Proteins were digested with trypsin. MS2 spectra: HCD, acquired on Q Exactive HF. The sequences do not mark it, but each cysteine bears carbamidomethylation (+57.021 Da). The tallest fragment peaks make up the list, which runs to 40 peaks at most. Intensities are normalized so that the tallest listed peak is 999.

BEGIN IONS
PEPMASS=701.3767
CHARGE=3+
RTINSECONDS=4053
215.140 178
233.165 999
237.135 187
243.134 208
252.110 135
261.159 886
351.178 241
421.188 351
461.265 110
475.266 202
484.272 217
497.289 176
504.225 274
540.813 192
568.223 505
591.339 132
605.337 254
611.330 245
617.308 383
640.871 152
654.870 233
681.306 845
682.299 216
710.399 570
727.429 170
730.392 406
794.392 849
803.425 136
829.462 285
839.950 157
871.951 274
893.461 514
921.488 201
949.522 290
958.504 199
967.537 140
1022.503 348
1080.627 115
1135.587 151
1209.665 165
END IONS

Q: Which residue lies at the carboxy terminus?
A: Lysine, i.e. K.

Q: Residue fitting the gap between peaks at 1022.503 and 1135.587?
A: Gap of 113.084 observed, consistent with residue mass 113.084 for leucine or isoleucine (L/I).

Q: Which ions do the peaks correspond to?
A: {"y(3)": 421.19, "y(4)": 568.22, "y(5)": 681.31, "y(6)": 794.39, "y(7)": 893.46, "y(8)": 1022.50, "y(9)": 1135.59, "y(13)^2": 803.43, "y(14)^2": 871.95, "b(2)": 261.16, "b(4)": 497.29, "b(5)": 611.33, "b(6)": 710.40, "b(8)": 967.54, "b(8)^2": 484.27, "b(9)": 1080.63, "b(9)^2": 540.81, "b(10)": 1209.67, "b(10)^2": 605.34, "b(11)^2": 654.87, "b(15)^2": 921.49, "y(4)-CH4SO": 504.23, "y(5)-CH4SO": 617.31, "y(6)-CH4SO": 730.39, "y(7)-CH4SO": 829.46, "y(8)-CH4SO": 958.50, "y(14)-CH4SO^2": 839.95, "b(8)-H2O": 949.52, "b(8)-H2O^2": 475.27, "a(2)": 233.17, "internal EL-CO": 215.14, "internal VH": 237.14, "internal EL": 243.13, "internal HN": 252.11, "internal VHN": 351.18}

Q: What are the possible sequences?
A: {"FLVHNVKELEVLLM(ox)CNK": "99%"}

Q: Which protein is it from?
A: Large ribosomal subunit protein eL32 (RPL32, P62910), residues 77 to 93.

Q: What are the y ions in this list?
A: y3, y4, y5, y6, y7, y8, y9, y13 and y14.

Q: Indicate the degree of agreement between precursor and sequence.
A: Referenced to the computed m/z of 701.3761, the error is +0.9 ppm.

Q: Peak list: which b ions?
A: b2, b4, b5, b6, b8, b9, b10, b11 and b15.